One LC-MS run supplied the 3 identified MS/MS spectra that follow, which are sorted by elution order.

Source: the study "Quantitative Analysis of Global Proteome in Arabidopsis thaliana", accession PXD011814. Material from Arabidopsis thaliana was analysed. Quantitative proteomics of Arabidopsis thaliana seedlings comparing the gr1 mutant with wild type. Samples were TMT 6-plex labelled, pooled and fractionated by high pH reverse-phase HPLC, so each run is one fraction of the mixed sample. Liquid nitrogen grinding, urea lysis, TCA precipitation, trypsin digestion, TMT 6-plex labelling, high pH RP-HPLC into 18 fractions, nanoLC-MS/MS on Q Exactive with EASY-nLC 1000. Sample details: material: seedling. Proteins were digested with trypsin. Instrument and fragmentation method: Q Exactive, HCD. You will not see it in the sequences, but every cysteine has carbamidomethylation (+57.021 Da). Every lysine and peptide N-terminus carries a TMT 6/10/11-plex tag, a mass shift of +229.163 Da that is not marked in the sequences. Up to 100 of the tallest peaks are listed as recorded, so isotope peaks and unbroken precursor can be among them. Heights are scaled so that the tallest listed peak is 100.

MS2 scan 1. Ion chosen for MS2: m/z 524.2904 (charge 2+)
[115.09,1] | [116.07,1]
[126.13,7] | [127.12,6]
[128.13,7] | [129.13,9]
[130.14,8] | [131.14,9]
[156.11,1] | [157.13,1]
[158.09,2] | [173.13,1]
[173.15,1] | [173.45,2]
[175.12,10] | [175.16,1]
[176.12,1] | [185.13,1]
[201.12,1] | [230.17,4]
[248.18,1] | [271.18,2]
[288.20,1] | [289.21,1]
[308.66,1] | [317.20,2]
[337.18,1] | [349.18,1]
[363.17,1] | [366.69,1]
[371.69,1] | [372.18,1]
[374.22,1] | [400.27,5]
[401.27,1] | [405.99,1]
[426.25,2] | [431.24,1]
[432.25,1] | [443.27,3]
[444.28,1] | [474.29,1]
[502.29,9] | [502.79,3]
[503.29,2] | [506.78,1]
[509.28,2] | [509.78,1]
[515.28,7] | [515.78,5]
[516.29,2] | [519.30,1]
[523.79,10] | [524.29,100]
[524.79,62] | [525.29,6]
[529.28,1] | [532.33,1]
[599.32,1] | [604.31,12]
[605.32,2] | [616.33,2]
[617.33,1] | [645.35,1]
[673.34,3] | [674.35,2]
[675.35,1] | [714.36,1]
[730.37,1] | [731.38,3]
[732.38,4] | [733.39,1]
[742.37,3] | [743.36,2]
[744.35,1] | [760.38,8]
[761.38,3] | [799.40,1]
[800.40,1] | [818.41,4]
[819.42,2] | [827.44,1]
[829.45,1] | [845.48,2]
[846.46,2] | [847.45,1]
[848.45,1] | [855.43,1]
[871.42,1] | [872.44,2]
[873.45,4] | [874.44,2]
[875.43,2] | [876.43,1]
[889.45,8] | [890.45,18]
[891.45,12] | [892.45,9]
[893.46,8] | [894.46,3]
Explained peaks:
126.13	reporter ion
127.12	reporter ion
128.13	reporter ion
129.13	reporter ion
130.14	reporter ion
131.14	reporter ion
158.09	y1-NH3+
175.12	y1+
176.12	y1+ M+1
230.17	cleaved tag
271.18	y2-NH3+
288.20	y2+
289.21	a1+
317.20	b1+
374.22	b2+
431.24	b3+
432.25	b3+ M+1
474.29	a4+
502.29	b4+
503.29	b4+ M+1
515.28	p-H2O++
515.78	p-H2O++ M+1
516.29	p-H2O++ M+2
524.29	p++
524.79	p++ M+1
525.29	p++ M+2
529.28	y5-NH3+
599.32	y6-H2O+
616.33	b5+
645.35	a6+
673.34	b6+
674.35	y7+
675.35	y7+ M+1
714.36	y8-NH3+
731.38	y8+
732.38	a7+
733.39	a7+ M+1
742.37	b7-H2O+
760.38	b7+
761.38	b7+ M+1
855.43	b8-H2O+
873.45	b8+
874.44	b8+ M+1
Possible peptides:
#1 SGGANGSIR 99%
Modifications: only the fixed ones | Elemental formula: C39[13C]4H75N14[15N]O15 | Precursor mass error: -0.9 ppm | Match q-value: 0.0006

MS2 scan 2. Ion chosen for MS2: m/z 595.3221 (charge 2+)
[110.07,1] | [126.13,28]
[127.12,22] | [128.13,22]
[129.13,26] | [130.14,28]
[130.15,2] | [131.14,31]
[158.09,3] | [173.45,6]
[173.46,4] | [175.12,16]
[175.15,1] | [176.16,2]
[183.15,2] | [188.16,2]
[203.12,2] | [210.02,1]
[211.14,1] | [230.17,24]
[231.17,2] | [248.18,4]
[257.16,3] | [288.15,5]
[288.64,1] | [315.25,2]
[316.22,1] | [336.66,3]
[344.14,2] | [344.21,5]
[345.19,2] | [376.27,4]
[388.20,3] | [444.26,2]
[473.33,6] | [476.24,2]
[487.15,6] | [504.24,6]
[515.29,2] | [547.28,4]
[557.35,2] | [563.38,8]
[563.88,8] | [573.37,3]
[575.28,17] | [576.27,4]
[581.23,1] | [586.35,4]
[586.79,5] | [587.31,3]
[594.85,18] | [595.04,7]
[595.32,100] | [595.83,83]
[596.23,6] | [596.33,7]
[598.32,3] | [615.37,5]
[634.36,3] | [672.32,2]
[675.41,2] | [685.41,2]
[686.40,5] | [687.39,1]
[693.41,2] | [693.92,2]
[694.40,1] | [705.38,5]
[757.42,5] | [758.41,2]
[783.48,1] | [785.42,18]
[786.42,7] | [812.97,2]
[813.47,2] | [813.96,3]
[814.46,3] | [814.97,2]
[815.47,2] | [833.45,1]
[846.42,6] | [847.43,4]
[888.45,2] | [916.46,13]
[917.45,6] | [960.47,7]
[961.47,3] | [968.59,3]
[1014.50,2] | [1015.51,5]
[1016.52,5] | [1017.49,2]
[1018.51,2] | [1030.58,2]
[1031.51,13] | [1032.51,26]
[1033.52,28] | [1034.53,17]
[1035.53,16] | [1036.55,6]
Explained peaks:
126.13	reporter ion
127.12	reporter ion
128.13	reporter ion
129.13	reporter ion
130.14	reporter ion
131.14	reporter ion
158.09	y1-NH3+
175.12	y1+
230.17	cleaved tag
231.17	cleaved tag M+1
257.16	y2-NH3+
316.22	a1+
344.21	b1+
388.20	y3-NH3+
504.24	b2+
547.28	a3+
575.28	b3+
615.37	y5+
672.32	b4+
686.40	y6+
757.42	a5+
785.42	b5+
786.42	b5+ M+1
846.42	y7+
847.43	y7+ M+1
916.46	b6+
Possible peptides:
#1 NCAPIMVR 99%
Modifications: only the fixed ones | Elemental formula: C47[13C]4H89N14[15N]O13S2 | Precursor mass error: -1.2 ppm | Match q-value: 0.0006

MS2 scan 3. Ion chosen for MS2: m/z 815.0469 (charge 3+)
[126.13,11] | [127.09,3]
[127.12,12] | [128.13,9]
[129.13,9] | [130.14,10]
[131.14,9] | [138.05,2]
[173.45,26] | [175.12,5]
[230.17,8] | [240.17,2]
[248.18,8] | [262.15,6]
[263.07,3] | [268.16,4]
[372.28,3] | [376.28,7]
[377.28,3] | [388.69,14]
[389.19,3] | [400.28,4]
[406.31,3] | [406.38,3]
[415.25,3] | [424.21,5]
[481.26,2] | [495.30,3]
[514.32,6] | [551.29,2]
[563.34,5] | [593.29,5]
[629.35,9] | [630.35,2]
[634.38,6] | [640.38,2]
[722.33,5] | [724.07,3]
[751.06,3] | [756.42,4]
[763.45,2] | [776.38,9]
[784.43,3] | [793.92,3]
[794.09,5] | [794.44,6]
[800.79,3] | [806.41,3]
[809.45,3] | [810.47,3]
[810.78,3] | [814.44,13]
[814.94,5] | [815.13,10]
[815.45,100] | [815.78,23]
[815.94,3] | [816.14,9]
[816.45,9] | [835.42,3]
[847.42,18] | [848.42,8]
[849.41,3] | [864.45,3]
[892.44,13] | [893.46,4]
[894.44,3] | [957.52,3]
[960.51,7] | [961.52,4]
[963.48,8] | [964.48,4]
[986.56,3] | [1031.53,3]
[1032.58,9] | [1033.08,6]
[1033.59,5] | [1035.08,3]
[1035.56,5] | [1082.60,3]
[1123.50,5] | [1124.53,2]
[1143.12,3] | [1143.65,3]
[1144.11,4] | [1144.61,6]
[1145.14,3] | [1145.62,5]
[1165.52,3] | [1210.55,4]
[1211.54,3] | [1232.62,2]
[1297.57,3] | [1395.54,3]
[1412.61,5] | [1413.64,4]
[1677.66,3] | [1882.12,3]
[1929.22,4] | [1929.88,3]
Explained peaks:
126.13	reporter ion
127.12	reporter ion
128.13	reporter ion
129.13	reporter ion
130.14	reporter ion
131.14	reporter ion
175.12	y1+
230.17	cleaved tag
262.15	y2+
415.25	b2+
514.32	b3+
593.29	y5+
629.35	b4+
630.35	b4+ M+1
722.33	y6+
776.38	b5+
835.42	y7+
847.42	b6+
848.42	b6+ M+1
849.41	b6+ M+2
892.44	y8+
960.51	b7+
961.52	b7+ M+1
963.48	y9+
964.48	y9+ M+1
1031.53	b8+
1123.50	y10+
1210.55	y11+
1297.57	y12+
1412.61	y13+
Possible peptides:
#1 NAVDM[Oxidation]ALADSSCAGLETTESR 99%
Modifications: oxidation on M5 | Elemental formula: C94[13C]4H164N27[15N]O40S2 | Precursor mass error: -0.7 ppm | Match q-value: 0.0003